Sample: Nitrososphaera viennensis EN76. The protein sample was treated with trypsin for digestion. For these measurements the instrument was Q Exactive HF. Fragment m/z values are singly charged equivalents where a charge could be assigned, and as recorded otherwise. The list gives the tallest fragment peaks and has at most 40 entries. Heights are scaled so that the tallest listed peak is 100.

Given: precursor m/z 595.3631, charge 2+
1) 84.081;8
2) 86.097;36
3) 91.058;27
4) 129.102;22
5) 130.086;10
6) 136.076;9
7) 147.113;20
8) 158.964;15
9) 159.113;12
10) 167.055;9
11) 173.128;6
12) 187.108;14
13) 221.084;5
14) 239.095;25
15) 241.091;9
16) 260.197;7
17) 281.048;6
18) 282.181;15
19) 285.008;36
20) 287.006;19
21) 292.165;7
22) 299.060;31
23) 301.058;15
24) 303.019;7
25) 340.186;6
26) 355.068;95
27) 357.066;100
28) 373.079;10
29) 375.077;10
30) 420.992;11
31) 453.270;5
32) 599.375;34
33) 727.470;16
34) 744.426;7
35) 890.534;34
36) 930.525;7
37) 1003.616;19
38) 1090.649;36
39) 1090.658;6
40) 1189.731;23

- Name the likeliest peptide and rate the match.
  VSLYKPELLK (0.99)

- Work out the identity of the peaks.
  y1	147.113
y2	260.197
y5	599.375
y6	727.470
y7	890.534
y8	1003.616
y9	1090.649
b2	187.108
b8	930.525
y1-H2O	129.102
y1-NH3	130.086
b3-H2O	282.181
a2	159.113
internal PEL	340.186
internal PELL	453.270
imm(K-NH3)	84.081
imm(L/I)	86.097
imm(Y)	136.076